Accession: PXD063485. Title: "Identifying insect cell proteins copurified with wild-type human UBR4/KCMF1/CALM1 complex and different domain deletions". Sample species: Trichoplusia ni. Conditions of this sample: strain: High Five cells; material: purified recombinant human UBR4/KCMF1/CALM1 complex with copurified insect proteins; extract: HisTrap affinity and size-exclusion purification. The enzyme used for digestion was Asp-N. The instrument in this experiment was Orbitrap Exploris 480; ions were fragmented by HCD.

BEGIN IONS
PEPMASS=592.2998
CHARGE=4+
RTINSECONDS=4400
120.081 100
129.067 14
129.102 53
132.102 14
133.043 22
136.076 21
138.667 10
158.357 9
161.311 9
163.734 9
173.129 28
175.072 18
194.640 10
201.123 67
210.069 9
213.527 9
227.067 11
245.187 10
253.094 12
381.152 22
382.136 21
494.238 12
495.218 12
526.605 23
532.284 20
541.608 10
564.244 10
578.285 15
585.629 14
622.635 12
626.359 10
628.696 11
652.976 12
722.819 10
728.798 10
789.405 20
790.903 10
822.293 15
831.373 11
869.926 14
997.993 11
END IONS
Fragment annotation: 526.605 -> b13^3 | 381.152 -> b3 | 133.043 -> imm(C(cam)) | 789.405 -> y6 | 132.102 -> y1 | 622.635 -> b15^3 | 494.238 -> b4 | 227.067 -> b2-17 | 564.244 -> b5-17 | 245.187 -> y2
Candidate: DQHISKLQRDLQDC(cam)QQQLL (prob. 0.90)
PTMs: carbamidomethylation on C14; Error: -4.5 ppm; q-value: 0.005; Source protein: Rho-associated protein kinase let-502 (LOC113493196, A0A7E5VF05); Residues: 1039-1057; Residues the ladder does not order: D1-H3, S5-D13, C14-Q15